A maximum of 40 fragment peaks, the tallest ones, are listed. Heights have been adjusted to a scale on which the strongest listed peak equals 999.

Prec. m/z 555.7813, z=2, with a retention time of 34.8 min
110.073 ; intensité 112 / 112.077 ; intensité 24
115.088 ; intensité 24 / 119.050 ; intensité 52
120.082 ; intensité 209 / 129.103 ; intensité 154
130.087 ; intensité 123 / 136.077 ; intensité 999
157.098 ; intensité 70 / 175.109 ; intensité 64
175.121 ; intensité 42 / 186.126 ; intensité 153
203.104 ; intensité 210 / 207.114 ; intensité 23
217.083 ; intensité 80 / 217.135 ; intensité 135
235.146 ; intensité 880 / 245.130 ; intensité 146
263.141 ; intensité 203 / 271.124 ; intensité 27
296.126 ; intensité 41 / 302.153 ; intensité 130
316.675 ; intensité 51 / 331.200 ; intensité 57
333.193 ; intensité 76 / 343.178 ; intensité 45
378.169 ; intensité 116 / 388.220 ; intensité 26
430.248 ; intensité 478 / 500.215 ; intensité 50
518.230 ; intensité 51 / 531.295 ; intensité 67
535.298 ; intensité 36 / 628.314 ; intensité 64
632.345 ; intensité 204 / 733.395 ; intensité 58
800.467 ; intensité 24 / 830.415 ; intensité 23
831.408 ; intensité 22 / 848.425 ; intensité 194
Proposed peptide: YVDTPFGKPS, almost certain, 99%
PTMs: none
Calculated mass: 1109.5393 Da
Error: +7.8 ppm
Cleavages seen: 7 of 9
From protein: S-methyl-5'-thioadenosine phosphorylase (MTAP, Q13126)
Location: 33-42
Taxon: Homo sapiens
Measured neutral mass: 1109.548 Da
Order not fixed by the main ion series: Y1-V2, P9-S10
Peak assignments: 136.08: imm Y, 235.15: a2, 430.25: internal PFGK, 203.10: y2, 120.08: imm F, 632.35: y6, 263.14: b2, 848.43: y8, 186.13: internal GK, 245.13: b2-H2O, 302.15: internal PFG, 378.17: b3, 217.08: internal DT, 333.19: internal FGK, 733.40: y7, 331.20: y3, 316.68: y6(2+), 535.30: y5, 388.22: y4, 830.42: y8-H2O

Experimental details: Sample source (organism): Homo sapiens. Fragmentation by HCD.